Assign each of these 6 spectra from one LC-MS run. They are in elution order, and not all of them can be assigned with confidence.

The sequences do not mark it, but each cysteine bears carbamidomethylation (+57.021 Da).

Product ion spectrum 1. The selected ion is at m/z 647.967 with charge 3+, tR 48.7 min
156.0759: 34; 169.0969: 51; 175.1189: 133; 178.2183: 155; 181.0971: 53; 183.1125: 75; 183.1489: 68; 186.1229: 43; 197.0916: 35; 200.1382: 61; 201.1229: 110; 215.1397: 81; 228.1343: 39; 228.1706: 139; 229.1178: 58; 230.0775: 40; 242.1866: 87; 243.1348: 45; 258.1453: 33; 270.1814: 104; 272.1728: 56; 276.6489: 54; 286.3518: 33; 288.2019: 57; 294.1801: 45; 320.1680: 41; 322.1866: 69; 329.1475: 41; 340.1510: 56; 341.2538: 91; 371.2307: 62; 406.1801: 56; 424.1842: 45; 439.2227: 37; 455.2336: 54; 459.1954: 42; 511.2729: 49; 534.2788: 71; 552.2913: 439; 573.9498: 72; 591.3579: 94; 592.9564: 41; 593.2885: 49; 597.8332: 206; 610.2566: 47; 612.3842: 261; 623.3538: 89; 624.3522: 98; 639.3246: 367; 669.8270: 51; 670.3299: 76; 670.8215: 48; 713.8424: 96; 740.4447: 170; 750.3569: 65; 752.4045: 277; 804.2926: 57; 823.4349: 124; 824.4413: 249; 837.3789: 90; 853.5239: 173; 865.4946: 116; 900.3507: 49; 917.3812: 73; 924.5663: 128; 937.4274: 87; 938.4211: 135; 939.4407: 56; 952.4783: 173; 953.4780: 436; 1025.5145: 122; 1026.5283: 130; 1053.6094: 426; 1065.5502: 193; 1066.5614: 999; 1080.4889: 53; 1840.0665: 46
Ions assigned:
186.1229 a2
197.0916 b2-17
230.0775 int(N[+0.9840]GG)
276.6489 y6^2
320.1680 y7^2
329.1475 b3
455.2336 y5
552.2913 y6
639.3246 y7
670.3299 y13^2
750.3569 y14^2
752.4045 y8
804.2926 b8
865.4946 y9
900.3507 b9-17
917.3812 b9
1025.5145 y10
Candidate sequences:
1) VNN[+0.9840]GGCSNLCLLSPGGGHK - 85%
2) VN[+0.9840]NGGCSNLCLLSPGGGHK - 10%
The fragments leave the site open.
Modifications: deamidation on N3; Elemental formula: C78H128N26O28S2; Explained intensity: 22%; Taxon: Homo sapiens; Residues the ladder does not order: V1-N3, S7-N8, G15-K19

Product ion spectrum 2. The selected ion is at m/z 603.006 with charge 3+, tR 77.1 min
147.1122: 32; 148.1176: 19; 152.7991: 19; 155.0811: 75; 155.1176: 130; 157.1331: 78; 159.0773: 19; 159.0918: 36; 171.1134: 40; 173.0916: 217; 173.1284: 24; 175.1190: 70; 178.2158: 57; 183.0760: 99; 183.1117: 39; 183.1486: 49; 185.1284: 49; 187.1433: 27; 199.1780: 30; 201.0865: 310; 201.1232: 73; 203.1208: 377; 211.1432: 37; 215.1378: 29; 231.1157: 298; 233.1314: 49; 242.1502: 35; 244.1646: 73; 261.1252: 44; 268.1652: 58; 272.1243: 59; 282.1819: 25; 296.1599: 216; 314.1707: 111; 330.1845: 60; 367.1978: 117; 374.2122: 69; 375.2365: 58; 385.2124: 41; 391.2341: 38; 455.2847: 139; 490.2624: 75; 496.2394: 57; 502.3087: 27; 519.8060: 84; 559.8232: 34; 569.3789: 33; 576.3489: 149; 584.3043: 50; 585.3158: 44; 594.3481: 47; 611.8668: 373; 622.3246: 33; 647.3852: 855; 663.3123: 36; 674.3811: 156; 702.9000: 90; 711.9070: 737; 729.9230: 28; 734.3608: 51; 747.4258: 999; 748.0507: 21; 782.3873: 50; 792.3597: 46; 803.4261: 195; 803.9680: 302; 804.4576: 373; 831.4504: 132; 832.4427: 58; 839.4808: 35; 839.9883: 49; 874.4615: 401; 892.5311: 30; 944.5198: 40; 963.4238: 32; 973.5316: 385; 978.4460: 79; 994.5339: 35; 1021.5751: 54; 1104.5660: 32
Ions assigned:
157.1331 int(AL-28)
173.0916 a2
175.1190 y1
183.0760 b2-18
185.1284 int(AL)
201.0865 b2
272.1243 int(AEA)
282.1819 int(PAL)
296.1599 b3-18
314.1707 b3
367.1978 b4-18
385.2124 b4
455.2847 y8^2
496.2394 b5-18
519.8060 y9^2
576.3489 y10^2
611.8668 y11^2
647.3852 y12^2
702.9000 y13-18^2
711.9070 y13^2
747.4258 y14^2
803.9680 y15^2
839.4808 y16^2
839.9883 y16^2 isotope
892.5311 y8-17
1021.5751 y9-17
Candidate sequences:
1) EALAEAALESPR[+14.0157]PALVR - 45%

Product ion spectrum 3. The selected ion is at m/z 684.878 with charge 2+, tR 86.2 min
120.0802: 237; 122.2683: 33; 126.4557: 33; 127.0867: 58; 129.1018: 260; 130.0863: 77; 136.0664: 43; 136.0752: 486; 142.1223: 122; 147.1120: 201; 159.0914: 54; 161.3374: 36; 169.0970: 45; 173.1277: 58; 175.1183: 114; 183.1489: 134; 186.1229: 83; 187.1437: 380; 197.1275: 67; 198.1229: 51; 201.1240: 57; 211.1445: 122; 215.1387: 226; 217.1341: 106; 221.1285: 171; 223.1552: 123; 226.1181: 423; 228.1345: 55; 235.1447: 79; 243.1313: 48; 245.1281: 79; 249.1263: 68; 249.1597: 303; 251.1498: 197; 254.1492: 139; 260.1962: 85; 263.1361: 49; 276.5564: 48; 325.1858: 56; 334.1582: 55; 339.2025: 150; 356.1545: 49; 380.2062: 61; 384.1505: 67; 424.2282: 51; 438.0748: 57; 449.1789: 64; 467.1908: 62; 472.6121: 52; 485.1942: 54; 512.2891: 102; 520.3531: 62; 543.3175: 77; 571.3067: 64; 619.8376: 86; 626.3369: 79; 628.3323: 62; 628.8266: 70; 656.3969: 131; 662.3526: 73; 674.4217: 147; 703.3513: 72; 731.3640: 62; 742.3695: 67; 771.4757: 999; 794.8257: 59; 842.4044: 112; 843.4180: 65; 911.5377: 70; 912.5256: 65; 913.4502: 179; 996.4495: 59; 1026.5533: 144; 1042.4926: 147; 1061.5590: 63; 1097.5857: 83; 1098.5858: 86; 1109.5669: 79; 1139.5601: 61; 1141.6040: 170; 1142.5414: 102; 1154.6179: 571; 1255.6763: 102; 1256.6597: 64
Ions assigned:
120.0802 immonium F
129.1018 y1-18
130.0863 y1-17
147.1120 y1
187.1437 a2
197.1275 b2-18
215.1387 b2
254.1492 b3-18
260.1962 y2
325.1858 b4-18
512.2891 int(PPGFL)
520.3531 y4
628.3323 y13^2
674.4217 y6
771.4757 y7
911.5377 y9
1026.5533 y10
1097.5857 y11
1098.5858 y11 isotope
1109.5669 b12
1154.6179 y12
1255.6763 y13
Candidate sequences:
1) LTGADGT[-18.0106]PPGFLLK - 50%
2) LTGAD[-18.0106]GTPPGFLLK - 40%
The fragments leave the site open.
Taxon: Homo sapiens

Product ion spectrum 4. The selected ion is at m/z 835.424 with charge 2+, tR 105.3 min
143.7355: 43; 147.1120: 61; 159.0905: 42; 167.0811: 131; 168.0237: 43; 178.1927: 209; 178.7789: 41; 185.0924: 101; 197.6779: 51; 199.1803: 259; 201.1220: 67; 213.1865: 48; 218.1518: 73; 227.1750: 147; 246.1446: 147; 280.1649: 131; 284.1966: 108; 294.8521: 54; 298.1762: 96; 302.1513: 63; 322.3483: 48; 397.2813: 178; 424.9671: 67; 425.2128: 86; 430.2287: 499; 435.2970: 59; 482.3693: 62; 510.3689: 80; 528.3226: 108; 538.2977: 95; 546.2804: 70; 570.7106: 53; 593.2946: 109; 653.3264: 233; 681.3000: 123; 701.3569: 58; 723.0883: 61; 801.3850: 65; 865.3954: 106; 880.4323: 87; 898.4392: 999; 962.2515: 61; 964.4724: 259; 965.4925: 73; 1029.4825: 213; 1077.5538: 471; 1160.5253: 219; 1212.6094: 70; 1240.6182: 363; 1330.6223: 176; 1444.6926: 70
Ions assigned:
201.1220 b2
246.1446 y2
280.1649 int(PSL-18)
298.1762 int(PSL)
425.2128 b4
430.2287 y4
538.2977 b5
593.2946 y5
653.3264 b6
865.3954 b8
964.4724 b9
1077.5538 b10
1240.6182 b11
Candidate sequences:
1) SLSHIDPDVLYPSLN - 99%
Modifications: none; Elemental formula: C75H116N18O25; Explained intensity: 37%; Taxon: Homo sapiens; Termini: one end was not made by the enzyme; Residues the ladder does not order: S1-L2, S3-H4, P7-D8, P12-S13, L14-N15

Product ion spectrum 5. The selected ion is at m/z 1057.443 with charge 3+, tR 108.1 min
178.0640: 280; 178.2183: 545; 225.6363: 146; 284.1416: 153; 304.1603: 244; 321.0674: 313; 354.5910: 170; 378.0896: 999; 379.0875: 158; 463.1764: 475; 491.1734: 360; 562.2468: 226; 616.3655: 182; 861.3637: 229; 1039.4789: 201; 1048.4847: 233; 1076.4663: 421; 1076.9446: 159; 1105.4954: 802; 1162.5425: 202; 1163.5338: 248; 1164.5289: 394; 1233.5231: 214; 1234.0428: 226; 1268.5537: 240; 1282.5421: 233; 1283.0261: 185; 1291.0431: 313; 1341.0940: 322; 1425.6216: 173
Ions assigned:
321.0674 b2
378.0896 b3
463.1764 a4
491.1734 b4
1076.4663 y17^2
1105.4954 y9
1233.5231 y21^2
1268.5537 y10
1282.5421 y22-17^2
1283.0261 b22^2
1291.0431 y22^2
1425.6216 y25^2
Candidate sequences:
1) CCGLVN[+0.9840]GAADWGNNFQHYPELCACLDK - 85%
Modifications: deamidation on N6; Elemental formula: C134H196N38O44S4; Explained intensity: 52%; Taxon: Homo sapiens; Residues the ladder does not order: G7-D10, W11-H17, P19-C22, A23-K27

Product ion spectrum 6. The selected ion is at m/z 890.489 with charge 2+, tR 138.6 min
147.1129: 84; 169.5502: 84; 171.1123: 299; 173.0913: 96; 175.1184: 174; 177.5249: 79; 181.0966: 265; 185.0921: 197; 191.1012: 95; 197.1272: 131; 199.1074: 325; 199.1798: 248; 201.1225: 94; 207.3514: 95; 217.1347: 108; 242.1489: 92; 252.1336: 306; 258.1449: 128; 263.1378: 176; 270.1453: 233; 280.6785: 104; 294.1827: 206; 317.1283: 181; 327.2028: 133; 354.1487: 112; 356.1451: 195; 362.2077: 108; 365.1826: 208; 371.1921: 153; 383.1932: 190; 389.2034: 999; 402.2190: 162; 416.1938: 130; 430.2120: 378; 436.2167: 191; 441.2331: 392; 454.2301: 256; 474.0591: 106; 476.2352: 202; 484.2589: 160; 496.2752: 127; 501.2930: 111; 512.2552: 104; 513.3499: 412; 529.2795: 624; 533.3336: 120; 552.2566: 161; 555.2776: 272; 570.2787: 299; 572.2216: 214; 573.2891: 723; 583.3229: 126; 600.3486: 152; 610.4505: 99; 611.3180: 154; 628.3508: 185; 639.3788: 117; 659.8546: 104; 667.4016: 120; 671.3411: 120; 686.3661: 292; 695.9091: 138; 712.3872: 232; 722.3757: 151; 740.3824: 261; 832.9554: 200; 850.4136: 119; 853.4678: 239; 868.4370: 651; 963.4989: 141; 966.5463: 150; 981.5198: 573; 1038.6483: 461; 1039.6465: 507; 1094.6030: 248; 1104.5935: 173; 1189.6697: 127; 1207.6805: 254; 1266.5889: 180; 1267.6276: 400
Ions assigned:
173.0913 y2-18
191.1012 y2
199.1798 a2
252.1336 int(PTA-18)
270.1453 int(PTA)
371.1921 y4-18
383.1932 int(PSPT)
389.2034 y4
441.2331 int(PTLE)
454.2301 int(PSPTA)
476.2352 y5
555.2776 y6-18
570.2787 int(PTLEE)
573.2891 y6
667.4016 b6
686.3661 y7
853.4678 b8
966.5463 b9
1094.6030 b10
1189.6697 b11-18
1207.6805 b11
Candidate sequences:
1) IIPTLEEGLQLPSPTAT - 99%
Modifications: none; Elemental formula: C80H134N18O27; Explained intensity: 33%; Taxon: Homo sapiens; Termini: one end was not made by the enzyme; Residues the ladder does not order: I1-E6, E7-G8, P14-T15, A16-T17

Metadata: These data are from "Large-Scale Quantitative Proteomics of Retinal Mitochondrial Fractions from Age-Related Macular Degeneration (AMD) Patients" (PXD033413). The sample under study is from Homo sapiens. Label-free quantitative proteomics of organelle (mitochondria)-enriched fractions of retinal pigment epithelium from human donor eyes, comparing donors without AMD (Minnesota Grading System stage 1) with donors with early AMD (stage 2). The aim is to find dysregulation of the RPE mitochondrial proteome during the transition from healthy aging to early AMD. Conditions of this sample: material: retinal pigment epithelium, organelle-enriched fraction; clinical group: early AMD (Minnesota Grading System stage 2). Digested with trypsin. Measurements were performed with Orbitrap Fusion Lumos as the instrument.